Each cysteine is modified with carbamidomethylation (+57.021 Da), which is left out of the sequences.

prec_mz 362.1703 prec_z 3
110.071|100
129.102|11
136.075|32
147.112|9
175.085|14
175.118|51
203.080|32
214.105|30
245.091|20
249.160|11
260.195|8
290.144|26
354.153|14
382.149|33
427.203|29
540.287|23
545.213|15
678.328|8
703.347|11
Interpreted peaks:
110.071,imm. H
136.075,imm. Y
175.118,y1+
214.105,y3++
245.091,b2+
290.144,y2+
354.153,a3+
382.149,b3+
427.203,y3+
540.287,y4+
545.213,b4+
703.347,y5+
Assignment: FN(-17.03)HYLHDR (70%)
Observed mass: 1083.489 Da

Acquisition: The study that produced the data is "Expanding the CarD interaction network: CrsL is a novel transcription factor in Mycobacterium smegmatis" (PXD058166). Biological source: Mycolicibacterium smegmatis. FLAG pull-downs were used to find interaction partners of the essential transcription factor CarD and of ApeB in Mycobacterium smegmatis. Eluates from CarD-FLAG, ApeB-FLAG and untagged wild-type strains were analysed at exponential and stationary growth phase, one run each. Sample conditions: material: cells; genotype: wild type (untagged); time: stationary phase (24 h); medium: Middlebrook 7H9 with 0.2% glycerol and 0.05% Tween 80; extract: anti-FLAG immunoprecipitation eluate. Peptides were generated by digestion with trypsin. These are HCD spectra acquired on Orbitrap Fusion Lumos.